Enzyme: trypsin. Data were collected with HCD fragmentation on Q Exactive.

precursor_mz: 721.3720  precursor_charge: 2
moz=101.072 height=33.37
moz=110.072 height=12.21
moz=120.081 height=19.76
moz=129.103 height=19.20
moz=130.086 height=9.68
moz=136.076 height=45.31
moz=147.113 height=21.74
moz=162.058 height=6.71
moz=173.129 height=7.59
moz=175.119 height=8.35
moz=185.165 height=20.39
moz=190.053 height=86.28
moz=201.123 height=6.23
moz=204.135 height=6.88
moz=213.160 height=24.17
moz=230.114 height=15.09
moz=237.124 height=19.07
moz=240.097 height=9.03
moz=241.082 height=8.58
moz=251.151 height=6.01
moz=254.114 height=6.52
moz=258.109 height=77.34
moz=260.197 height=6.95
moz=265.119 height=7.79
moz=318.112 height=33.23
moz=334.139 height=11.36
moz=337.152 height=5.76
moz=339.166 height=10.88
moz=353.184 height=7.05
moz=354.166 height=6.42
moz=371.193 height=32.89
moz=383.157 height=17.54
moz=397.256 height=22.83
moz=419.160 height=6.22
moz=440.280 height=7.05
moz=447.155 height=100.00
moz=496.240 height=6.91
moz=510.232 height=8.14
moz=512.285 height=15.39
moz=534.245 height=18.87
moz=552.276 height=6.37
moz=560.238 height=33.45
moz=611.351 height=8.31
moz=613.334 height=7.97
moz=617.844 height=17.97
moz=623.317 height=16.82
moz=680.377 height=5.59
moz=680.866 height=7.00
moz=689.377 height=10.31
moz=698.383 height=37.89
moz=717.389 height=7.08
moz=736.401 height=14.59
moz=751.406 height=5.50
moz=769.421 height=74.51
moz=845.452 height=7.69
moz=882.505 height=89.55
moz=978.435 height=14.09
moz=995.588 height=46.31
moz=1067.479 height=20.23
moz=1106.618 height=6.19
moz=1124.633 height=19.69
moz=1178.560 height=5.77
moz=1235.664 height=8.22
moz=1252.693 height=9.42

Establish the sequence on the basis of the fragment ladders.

The precursor at m/z 721.3720 with charge 2+ has a neutral mass of 1440.729 Da.

For the y series, read from the C-terminus and start from water plus a proton (19.018):
y1 147.113: +128.095 = K
y2 260.197: +113.084 = L/I
y3 397.256: +137.059 = H
y4 512.285: +115.029 = D
y5 611.351: +99.066 = V
y6 698.383: +87.032 = S
y7 769.421: +71.038 = A
y8 882.505: +113.084 = L/I
y9 995.588: +113.083 = L/I
y10 1124.633: +129.045 = E
y11 1252.693: +128.060 = Q
Gap from the last y ion to MH+: 189.04 = M(+15.99) with the terminal +42.01

b series, read from the N-terminus, beginning at a proton (1.007):
b1 190.053: +189.046 = M(+15.99) with the terminal +42.01
b2 318.112: +128.059 = Q
b3 447.155: +129.043 = E
b4 560.238: +113.083 = L/I

Sequence matched: [+42.0106]-M[+15.9949]QEIIASVDHIK (theoretical mass 1440.728 Da). These steps cannot tell L from I.

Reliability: firm, 99%
Annotated peaks: {"101.072": "immonium Q", "110.072": "immonium H", "129.103": "y1-H2O", "130.086": "y1-NH3", "147.113": "y1", "162.058": "a1", "190.053": "b1", "230.114": "internal QE-CO", "240.097": "internal QE-H2O", "251.151": "internal HI", "254.114": "b2-CH4SO", "258.109": "internal QE", "260.197": "y2", "318.112": "b2", "353.184": "internal QEI-H2O", "371.193": "internal QEI", "383.157": "b3-CH4SO", "397.256": "y3", "419.160": "a3", "447.155": "b3", "496.240": "b4-CH4SO", "512.285": "y4", "560.238": "b4", "611.351": "y5", "617.844": "y11-H2O 2+", "680.377": "y6-H2O", "689.377": "precursor-CH4SO 2+", "698.383": "y6", "751.406": "y7-H2O", "769.421": "y7", "882.505": "y8", "995.588": "y9", "1106.618": "y10-H2O", "1124.633": "y10", "1235.664": "y11-NH3", "1252.693": "y11"}